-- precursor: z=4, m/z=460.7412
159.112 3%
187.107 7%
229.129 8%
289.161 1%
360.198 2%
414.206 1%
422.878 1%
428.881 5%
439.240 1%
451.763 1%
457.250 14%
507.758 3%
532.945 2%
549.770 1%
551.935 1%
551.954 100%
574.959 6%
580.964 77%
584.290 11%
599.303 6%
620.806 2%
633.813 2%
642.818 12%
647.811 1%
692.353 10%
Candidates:
1) VSGSRLPEYSAHVPAGGR: 0.99
Calculated mass: 1838.9387 Da | Mass error: -1.7 ppm | Intensity explained: 89% | Backbone bonds with an ion: 9 of 17 | Species: Mus musculus | Residues the ladder does not order: S4-L6, P7-E8, Y9-H12, G16-R18
Matched peaks:
  289.161 y3
  360.198 y4
  457.250 y5
  229.129 y5++
  507.758 y10++
  620.806 y12++
  414.206 y12+++
  532.945 y15+++
  551.954 y16+++
  580.964 y17+++
  187.107 b2
  642.818 b12++
  428.881 b12+++
  692.353 b13++
  633.813 b12-H2O++
  159.112 a2

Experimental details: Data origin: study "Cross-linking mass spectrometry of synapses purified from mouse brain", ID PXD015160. The sample was obtained from Mus musculus. Conditions of this sample: material: hippocampal synaptosomes; treatment: DSSO cross-linking. The protein sample was treated with trypsin for digestion. Instrument: LTQ Orbitrap, CID.